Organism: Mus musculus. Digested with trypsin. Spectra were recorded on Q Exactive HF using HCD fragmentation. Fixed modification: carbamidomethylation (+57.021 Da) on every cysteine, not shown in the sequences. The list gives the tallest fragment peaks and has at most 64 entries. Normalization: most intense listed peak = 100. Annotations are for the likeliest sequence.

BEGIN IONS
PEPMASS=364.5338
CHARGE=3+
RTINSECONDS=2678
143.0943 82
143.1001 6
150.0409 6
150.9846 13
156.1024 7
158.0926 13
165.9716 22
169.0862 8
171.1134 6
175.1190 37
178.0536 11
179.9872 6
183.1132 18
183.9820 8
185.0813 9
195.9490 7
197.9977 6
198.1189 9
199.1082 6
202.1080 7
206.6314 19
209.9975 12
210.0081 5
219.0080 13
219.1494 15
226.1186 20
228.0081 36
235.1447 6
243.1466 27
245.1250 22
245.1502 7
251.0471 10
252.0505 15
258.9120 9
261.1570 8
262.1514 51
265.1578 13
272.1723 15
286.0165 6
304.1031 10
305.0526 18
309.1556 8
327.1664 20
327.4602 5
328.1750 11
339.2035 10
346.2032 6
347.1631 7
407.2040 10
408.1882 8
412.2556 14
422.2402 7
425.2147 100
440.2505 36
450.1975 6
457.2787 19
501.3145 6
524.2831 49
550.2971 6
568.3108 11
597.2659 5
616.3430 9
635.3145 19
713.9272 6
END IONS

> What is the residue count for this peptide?
9 residues.

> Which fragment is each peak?
y1 +R 175.12, y2 +S 262.15, y3 +Y 425.21, y4 +V 524.28, b2 +TP 199.11, b3 +Q 327.17, b4 +I 440.25, b5 +Q 568.31, y1-NH3 158.09, y2-NH3 245.13, y3-H2O 407.20, y3-NH3 408.19, y5-NH3 635.31, b3-H2O 309.16, b4-H2O 422.24, b5-H2O 550.30, a2 171.11, a4 412.26, int. PQ 226.12, int. PQI 339.20

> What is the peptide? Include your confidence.
TPQIQVYSR
Conf.: almost certain